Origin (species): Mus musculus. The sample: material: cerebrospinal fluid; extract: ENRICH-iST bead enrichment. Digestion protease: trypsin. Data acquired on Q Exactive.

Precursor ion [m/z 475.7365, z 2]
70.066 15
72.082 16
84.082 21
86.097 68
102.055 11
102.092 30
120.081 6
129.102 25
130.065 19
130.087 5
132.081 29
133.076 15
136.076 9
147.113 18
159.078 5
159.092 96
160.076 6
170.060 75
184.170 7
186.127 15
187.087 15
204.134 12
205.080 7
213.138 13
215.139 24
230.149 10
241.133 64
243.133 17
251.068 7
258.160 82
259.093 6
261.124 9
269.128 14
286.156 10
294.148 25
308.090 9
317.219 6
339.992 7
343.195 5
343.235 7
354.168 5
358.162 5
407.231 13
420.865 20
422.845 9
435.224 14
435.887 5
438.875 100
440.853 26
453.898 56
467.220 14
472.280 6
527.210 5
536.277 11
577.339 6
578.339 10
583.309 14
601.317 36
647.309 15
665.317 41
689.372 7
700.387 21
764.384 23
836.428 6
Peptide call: WVEELM[Oxidation]K
How sure: high
Formula: C43H67N9O13S; Calculated monoisotopic mass: 949.4579 Da; Precursor error: +0.6 ppm; Matched intensity: 44%; Bond coverage: 6 of 6; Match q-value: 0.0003; From protein: Autotaxin (Enpp2, Q9R1E6); Protein positions: 814-820; Organism: Mus musculus; Order not fixed by the main ion series: none
Explained peaks: 147.113: y1, 294.148: y2, 407.231: y3, 536.277: y4, 665.317: y5, 764.384: y6, 286.156: b2, 129.102: y1-H2O, 130.087: y1-NH3, 230.149: y2-CH4SO, 343.235: y3-CH4SO, 472.280: y4-CH4SO, 601.317: y5-CH4SO, 647.309: y5-H2O, 700.387: y6-CH4SO, 258.160: a2, 467.220: parent-NH3++, 358.162: internal VEE, 72.082: V immonium, 84.082: K-NH3 immonium, 86.097: L/I immonium, 102.055: E immonium, 159.092: W immonium